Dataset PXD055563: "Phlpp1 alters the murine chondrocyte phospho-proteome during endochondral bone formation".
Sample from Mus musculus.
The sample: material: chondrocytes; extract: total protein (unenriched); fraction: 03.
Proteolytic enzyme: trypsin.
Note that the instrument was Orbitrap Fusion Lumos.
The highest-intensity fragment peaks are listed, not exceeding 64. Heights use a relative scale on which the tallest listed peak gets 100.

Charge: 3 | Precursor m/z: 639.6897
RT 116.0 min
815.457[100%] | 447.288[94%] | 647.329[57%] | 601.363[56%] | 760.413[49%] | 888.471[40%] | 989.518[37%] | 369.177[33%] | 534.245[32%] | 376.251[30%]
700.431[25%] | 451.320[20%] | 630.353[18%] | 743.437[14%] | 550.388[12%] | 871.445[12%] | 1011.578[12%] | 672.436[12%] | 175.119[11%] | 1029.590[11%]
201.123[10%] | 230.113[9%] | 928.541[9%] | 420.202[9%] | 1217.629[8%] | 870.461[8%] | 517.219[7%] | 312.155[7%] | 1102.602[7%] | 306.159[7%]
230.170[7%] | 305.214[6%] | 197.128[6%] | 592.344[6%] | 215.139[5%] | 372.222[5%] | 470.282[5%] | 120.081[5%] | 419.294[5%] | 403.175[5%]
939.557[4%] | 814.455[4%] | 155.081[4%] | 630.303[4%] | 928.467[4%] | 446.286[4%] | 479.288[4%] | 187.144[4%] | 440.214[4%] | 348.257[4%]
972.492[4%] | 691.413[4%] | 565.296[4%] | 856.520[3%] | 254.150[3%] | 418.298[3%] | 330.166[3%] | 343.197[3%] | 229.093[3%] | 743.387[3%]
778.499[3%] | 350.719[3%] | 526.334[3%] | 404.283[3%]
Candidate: [TMTpro]-AAPGVDLTQLLNNMR
Est. probability: 99%
Mods: a TMTpro tag on the N-terminus
Elemental formula: C76[13C]7H142N22[15N]2O25S
Monoisotopic mass: 1916.0474 Da
Precursor mass error: -0.1 ppm
Explained intensity: 82%
Precursor neutral mass: 1916.047 Da
Cleavage: one end was not made by the enzyme
Fragment matches:
175.119  y1 +R
306.159  y2 +M
420.202  y3 +N
534.245  y4 +N
647.329  y5 +L
760.413  y6 +L
888.471  y7 +Q
989.518  y8 +T
1102.602  y9 +L
1217.629  y10 +D
376.251  b1 +[TMTpro]-A
447.288  b2 +A
601.363  b4 +PG
700.431  b5 +V
815.457  b6 +D
928.541  b7 +L
1029.590  b8 +T
403.175  y3-NH3
517.219  y4-NH3
630.303  y5-NH3
743.387  y6-NH3
871.445  y7-NH3
972.492  y8-NH3
526.334  b3-H2O
1011.578  b8-H2O
348.257  a1
419.294  a2
672.436  a5
155.081  internal PG
187.144  internal LT-CO
197.128  internal LT-H2O
215.139  internal LT
229.093  internal NN
230.113  internal TQ
254.150  internal PGV
312.155  internal DLT-H2O
330.166  internal DLT
343.197  internal LTQ
369.177  internal PGVD
305.214  cleaved tag